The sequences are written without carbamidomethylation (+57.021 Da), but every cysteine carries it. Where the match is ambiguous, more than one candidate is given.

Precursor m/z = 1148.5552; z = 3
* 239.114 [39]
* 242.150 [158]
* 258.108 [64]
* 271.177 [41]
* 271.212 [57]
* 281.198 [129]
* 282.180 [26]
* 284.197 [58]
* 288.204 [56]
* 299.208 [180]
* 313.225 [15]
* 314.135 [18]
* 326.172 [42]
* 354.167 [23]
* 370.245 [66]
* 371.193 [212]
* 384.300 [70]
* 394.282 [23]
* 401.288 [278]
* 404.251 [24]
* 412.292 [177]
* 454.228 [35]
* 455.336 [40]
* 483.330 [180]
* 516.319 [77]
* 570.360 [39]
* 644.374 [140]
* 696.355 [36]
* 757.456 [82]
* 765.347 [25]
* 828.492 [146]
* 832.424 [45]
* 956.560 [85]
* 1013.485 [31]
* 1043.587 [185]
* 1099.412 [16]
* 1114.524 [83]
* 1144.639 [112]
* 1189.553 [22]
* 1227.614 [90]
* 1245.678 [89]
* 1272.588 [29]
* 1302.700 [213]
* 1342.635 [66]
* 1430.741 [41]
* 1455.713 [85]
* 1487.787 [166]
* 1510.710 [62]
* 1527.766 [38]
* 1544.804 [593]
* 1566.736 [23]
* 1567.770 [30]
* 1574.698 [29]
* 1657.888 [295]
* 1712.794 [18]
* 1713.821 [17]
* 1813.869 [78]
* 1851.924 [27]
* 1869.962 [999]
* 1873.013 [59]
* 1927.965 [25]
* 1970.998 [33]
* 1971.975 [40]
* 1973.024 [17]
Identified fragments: 1869.962 [y18], 1544.804 [y15], 1657.888 [y16], 401.288 [y3], 1302.700 [y12], 1043.587 [y9], 299.208 [b3], 483.330 [b5], 412.292 [b4], 1487.787 [y14], 242.150 [internal-IQ], 828.492 [y7], 644.374 [y5], 281.198 [b3-H2O], 1144.639 [y10], 1245.678 [y11], 956.560 [y8], 757.456 [y6], 516.319 [y4], 384.300 [a4], 284.197 [internal-AVL], 271.212 [a3], 288.204 [y2], 832.424 [b8], 326.172 [internal-PDI], 271.177 [y2-NH3], 455.336 [a5], 239.114 [internal-HT], 570.360 [b6], 1527.766 [y15-NH3], 1970.998 [y19], 1574.698 [b14], 1272.588 [b12-CH4SO], 282.180 [b3-NH3], 394.282 [b4-H2O], 1189.553 [b11], 314.135 [internal-TPD]
Putative peptide: KAVLASM[Oxidation]DNENM[Oxidation]HTPDIGGQGTTSQAIQDIIR
Conf.: almost certain
Elemental formula: C141H235N43O53S2
Calculated mass: 3442.6457 Da
Error: -0.6 ppm
Explained intensity: 79%
Backbone bonds with an ion: 22 of 31
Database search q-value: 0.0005
From protein: Isocitrate dehydrogenase [NAD] subunit gamma 1, mitochondrial (Idh3g, P70404)
Protein's organism: Mus musculus

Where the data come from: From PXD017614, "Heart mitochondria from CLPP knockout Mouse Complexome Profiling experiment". The biological source of the sample is Mus musculus. The proteins had been digested by trypsin. The instrument in this experiment was Q Exactive. Processing: isotope clusters collapsed and converted to charge 1; other peaks left as measured.